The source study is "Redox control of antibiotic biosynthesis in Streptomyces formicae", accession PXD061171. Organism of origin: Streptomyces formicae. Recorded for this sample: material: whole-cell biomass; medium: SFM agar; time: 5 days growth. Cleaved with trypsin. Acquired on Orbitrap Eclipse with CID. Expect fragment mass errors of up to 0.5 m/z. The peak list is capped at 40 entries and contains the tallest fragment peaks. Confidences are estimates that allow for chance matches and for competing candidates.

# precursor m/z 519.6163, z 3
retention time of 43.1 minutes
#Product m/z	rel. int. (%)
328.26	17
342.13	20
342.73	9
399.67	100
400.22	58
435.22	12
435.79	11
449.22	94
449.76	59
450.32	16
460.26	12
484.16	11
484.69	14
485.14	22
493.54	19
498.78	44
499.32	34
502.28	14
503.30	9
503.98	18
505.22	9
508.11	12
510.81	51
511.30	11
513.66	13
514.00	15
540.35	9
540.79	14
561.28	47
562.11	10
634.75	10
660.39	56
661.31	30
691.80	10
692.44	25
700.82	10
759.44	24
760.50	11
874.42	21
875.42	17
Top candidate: (tmtpro)-SGPHDVVTVADR
Chance of being right: 99%
PTMs: a TMTpro tag on the N-terminus
Elemental formula: C60[13C]7H110N18[15N]2O22
Error: -0.5 ppm
Share of listed intensity explained: 48%
Bonds covered: 6 of 11
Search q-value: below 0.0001
Taxon: Streptomyces formicae
Neutral mass: 1555.827 Da
Order not fixed by the main ion series: S1-H4, V9-D11
Assignments:
399.67,b5^2
449.22,b2 or b6^2
660.39,y6
561.28,y5
498.78,b7^2
661.31,y6 M+1
759.44,y7
874.42,y8
513.66,precursor-H2O^3
460.26,y4
760.50,y7 M+1
562.11,y5 M+1
691.80,b11^2
540.35,b8-H2O^2